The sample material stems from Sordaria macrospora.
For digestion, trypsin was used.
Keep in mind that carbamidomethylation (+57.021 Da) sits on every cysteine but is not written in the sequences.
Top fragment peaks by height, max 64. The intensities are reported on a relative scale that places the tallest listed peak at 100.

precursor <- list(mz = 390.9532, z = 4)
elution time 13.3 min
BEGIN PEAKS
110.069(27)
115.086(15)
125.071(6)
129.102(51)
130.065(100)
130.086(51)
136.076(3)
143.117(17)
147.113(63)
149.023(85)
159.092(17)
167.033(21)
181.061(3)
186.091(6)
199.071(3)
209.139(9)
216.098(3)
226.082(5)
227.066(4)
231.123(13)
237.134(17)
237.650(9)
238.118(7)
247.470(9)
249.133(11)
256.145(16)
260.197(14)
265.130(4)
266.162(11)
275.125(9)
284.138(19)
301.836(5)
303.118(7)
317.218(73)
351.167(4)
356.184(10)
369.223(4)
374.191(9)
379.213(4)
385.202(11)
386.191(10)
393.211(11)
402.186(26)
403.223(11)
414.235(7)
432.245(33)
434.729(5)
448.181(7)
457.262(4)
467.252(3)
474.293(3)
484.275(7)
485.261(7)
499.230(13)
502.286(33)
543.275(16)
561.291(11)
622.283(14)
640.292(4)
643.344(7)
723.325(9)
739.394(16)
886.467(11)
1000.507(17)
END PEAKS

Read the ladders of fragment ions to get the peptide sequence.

Precursor neutral mass is 1559.784 Da (m/z 390.9532, charge state 4+).

We read the y series from the C-terminus, starting from water plus a proton (19.018):
y1 147.113: +128.095 = K
y2 260.197: +113.084 = L/I
y3 317.218: +57.021 = G
y4 432.245: +115.027 = D
y5 561.291: +129.046 = E
Gap from the last y ion to MH+: 999.50 = a stretch of undetermined residues

b ladder, starting at 1.007 for a proton, read from the N-terminus:
b2 266.162: +265.155 = a gap that fits H + K (order open)
b3 403.223: +137.061 = H
b4 502.286: +99.063 = V
b ion 886.467: +384.181 = a stretch of undetermined residues
b ion 1000.507: +114.040 = N

That gives <265.155>HV<384.181>NEDGLK; these steps do not settle the rest. L stands for leucine or isoleucine, which have the same mass.

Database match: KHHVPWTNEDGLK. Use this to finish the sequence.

The gap of 265.155 is KH, calculated 265.154.
The gap of 384.181 is PWT, calculated 384.180.
Whole peptide: calculated 1559.784 Da, measured 1559.784.

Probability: 99%
Assignments: y3 = 317.22 | y1 = 147.11 | y1-18 = 129.10 | y1-17 = 130.09 | b4 = 502.29 | y4 = 432.25 | Imm-H = 110.07 | PW internal = 284.14 | HV internal = 237.13 | b8 = 1000.51 | Imm-W = 159.09 | PW-28 internal = 256.15 | y5-18 = 543.28 | y2 = 260.20 | PWTN internal = 499.23 | y5 = 561.29 | b3 = 403.22 | b2 = 266.16 | b7 = 886.47 | b2-17 = 249.13 | b6(2+) = 393.21 | b3-17 = 386.19 | HH internal = 275.13 | HHV internal = 374.19 | HV-28 internal = 209.14 | b4-18 = 484.28 | y4-18 = 414.24 | b4-17 = 485.26 | b2-17(2+) = 125.07 | b7-18(2+) = 434.73 | TN internal = 216.10 | a4 = 474.29